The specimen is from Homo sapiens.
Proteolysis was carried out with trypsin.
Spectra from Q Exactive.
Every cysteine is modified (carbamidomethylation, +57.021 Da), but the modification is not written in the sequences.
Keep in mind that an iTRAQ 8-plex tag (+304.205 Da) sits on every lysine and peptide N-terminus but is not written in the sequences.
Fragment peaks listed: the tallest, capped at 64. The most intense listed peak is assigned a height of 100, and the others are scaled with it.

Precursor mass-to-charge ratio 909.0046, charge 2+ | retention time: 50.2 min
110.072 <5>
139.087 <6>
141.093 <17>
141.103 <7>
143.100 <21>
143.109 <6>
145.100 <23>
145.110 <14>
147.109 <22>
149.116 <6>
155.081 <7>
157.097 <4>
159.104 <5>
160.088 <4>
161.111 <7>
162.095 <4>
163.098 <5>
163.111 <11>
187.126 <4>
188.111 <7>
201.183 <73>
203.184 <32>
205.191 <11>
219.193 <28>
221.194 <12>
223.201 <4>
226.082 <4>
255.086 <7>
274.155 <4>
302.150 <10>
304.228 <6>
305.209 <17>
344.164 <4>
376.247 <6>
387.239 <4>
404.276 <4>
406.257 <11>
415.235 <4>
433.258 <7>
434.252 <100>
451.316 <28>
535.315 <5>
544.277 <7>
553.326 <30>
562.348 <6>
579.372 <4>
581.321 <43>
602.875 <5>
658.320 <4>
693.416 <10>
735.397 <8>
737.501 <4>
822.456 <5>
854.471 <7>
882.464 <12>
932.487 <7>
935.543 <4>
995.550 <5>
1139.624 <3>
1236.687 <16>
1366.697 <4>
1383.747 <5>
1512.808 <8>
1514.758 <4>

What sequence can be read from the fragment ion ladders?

The neutral mass calculated from the precursor m/z 909.0046 and charge 2+ is 1815.995 Da.

y fragments, read from the C-terminus, starting with one water and one proton (19.018):
y1 451.316: +432.298 = K(+304.21)
y2 579.372: +128.056 = Q
y3 693.416: +114.044 = N
y4 822.456: +129.040 = E
y5 935.543: +113.087 = L/I
y7 1139.624: +204.081 = a gap, perhaps F + G
y8 1236.687: +97.063 = P
y9 1383.747: +147.060 = F
MH+ exceeds the last y ion by 433.25, corresponding to E with the terminal +304.21

From the N-terminus, the b series, with one proton (1.007) as its origin:
b1 434.252: +433.245 = E with the terminal +304.21
b2 581.321: +147.069 = F
b4 735.397: +154.076 = a gap, perhaps G + P
b5 882.464: +147.067 = F
b6 995.550: +113.086 = L/I
b 1366.697: +371.147 = a stretch of undetermined residues
Last b ion to whole peptide (MH+, less water): 432.29 = K(+304.21)

Between the cleavages of b 735.397 and y 1139.624, by the precursor mass: 57.01 = G

Matched to EFPGFLENQK, 1815.998 Da calc. The masses do not tell L from I, so that choice is not read from the ladders.

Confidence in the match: confident, 99%
Peak labels: 302.150 (internal FPG) | 305.209 (tag ion) | 406.257 (a1) | 415.235 (internal PGFL) | 434.252 (b1) | 451.316 (y1) | 544.277 (internal PGFLE) | 553.326 (a2) | 562.348 (y2-17) | 579.372 (y2) | 581.321 (b2) | 658.320 (internal PGFLEN) | 693.416 (y3) | 735.397 (b4) | 822.456 (y4) | 854.471 (a5) | 882.464 (b5) | 935.543 (y5) | 995.550 (b6) | 1139.624 (y7) | 1236.687 (y8) | 1366.697 (b9) | 1383.747 (y9)